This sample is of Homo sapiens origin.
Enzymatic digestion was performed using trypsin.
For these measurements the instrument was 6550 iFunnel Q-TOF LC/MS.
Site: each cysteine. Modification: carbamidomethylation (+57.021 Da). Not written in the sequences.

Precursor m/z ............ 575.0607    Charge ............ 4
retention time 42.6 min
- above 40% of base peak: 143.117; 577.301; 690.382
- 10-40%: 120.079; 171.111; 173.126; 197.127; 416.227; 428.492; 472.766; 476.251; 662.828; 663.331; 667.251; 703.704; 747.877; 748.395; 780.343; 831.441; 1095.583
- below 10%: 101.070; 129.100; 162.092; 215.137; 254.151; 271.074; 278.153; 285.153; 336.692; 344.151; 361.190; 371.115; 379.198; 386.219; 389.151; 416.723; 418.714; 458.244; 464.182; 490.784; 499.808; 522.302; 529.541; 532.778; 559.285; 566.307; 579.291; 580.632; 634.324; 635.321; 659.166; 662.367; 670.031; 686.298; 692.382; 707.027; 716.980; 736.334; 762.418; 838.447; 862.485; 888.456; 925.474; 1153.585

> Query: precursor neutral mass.
The expression (m/z − 1.00728) × 4 evaluates to 2296.214 Da.

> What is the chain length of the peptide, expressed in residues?
Residues: 21.

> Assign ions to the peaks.
Imm-F	120.079
y1-H2O	129.100
a2	143.117
b2	171.111
int(IT-H2O)	197.127
int(IT)	215.137
b3-H2O	254.151
y2	278.153
int(NGL)	285.153
y6-H2O++	336.692
y3-H2O	361.190
y3	379.198
y4-H2O	458.244
y4	476.251
b5	522.302
y5-H2O	559.285
y5	577.301
y6	690.382
b14++	747.877
b7	748.395
y15-NH3++	831.441
y16++	888.456
b10	1095.583

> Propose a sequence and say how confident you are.
GITLHPELFSIDNGLLTPTMK
Confidence in the match: 99%
Close rivals: none

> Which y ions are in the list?
y2, y3, y4, y5, y6 and y16.

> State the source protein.
Long-chain-fatty-acid--CoA ligase 1 (ACSL1, P33121), residues 655 to 675.